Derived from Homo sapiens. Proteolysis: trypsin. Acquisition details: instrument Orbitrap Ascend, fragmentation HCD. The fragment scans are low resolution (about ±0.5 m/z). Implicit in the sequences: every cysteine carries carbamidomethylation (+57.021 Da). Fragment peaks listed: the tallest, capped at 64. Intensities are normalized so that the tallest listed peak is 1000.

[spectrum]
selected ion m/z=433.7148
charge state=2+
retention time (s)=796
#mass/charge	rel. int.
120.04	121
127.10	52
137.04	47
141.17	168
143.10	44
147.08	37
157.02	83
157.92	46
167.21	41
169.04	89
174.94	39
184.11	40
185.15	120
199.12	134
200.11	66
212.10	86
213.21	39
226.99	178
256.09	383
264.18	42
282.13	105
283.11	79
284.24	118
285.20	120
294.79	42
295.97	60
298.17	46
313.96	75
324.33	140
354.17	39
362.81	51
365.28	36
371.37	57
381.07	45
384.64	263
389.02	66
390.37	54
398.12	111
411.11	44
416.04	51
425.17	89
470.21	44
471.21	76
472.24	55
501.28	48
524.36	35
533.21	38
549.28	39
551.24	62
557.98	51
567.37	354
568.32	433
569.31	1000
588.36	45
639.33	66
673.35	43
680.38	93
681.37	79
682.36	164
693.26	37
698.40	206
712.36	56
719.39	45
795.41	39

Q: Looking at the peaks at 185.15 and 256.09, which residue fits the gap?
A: Delta = 70.94; match: alanine (A) (residue mass 71.04).

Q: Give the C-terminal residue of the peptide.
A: Arginine [R].

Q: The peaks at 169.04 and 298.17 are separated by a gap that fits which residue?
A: The gap amounts to 129.13; the matching residue is glutamate (E) at residue mass 129.04.

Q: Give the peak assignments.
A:
* 141.17 = a2
* 167.21 = y1-H2O
* 169.04 = b2
* 185.15 = y1
* 256.09 = y2
* 285.20 = y5++
* 298.17 = b3
* 354.17 = y3-NH3
* 398.12 = y7++
* 551.24 = y5-H2O
* 569.31 = y5
* 680.38 = y6-H2O
* 682.36 = b7
* 698.40 = y6
* 795.41 = y7

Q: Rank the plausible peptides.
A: APEPTDAR(+10) - high, 99%

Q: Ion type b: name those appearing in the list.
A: b2, b3 and b7.

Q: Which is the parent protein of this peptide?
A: 17S U2 SnRNP complex component HTATSF1 (HTATSF1, O43719), residues 105 to 112.

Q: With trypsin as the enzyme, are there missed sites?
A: There are none.

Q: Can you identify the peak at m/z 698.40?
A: The peak at m/z 698.40 is assigned to y6, which represents the last 6 residues (EPTDAR), charge 1+.